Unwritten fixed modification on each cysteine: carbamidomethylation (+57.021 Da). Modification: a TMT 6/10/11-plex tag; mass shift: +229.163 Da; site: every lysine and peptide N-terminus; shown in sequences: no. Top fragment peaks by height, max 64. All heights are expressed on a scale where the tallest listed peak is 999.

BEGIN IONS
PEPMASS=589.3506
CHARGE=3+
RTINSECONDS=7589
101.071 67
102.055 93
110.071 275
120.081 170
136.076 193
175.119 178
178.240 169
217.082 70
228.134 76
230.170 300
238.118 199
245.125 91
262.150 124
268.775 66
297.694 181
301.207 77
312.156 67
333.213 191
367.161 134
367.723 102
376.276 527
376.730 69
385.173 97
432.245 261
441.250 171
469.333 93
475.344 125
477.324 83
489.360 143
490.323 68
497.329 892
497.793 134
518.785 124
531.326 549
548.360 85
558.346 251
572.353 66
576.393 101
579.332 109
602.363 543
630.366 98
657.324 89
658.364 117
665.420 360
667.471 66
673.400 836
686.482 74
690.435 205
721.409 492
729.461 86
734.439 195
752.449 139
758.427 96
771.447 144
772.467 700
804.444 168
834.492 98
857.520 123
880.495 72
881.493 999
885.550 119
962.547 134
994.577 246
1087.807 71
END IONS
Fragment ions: 175.119 = y1 +R, 262.150 = y2 +S, 531.326 = y5 +GVL, 602.363 = y6 +A, 673.400 = y7 +A, 772.467 = y8 +V, 885.550 = y9 +L, 301.207 = b1 +A, 497.329 = b3 +PV, 665.420 = b5 +PA, 752.449 = b6 +S, 881.493 = b7 +E, 994.577 = b8 +L, 245.125 = y2-NH3, 734.439 = b6-H2O, 469.333 = a3, 217.082 = internal SE, 228.134 = internal AGV, 385.173 = internal PASE, 102.055 = E immonium, 230.170 = tag ion
Top hit: APVPASELVAAGVLSR
Confidence in the match: 0.99
Chemical formula: C76[13C]4H137N20[15N]O23
Calculated mass: 1765.0301 Da
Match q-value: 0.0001
Neutral mass: 1765.030 Da

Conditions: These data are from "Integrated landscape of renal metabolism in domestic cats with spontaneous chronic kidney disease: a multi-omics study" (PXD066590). The sample material stems from Felis catus. Sample conditions: material: kidney medulla. Enzyme used for proteolysis: trypsin. Which instrument? Orbitrap Fusion Lumos.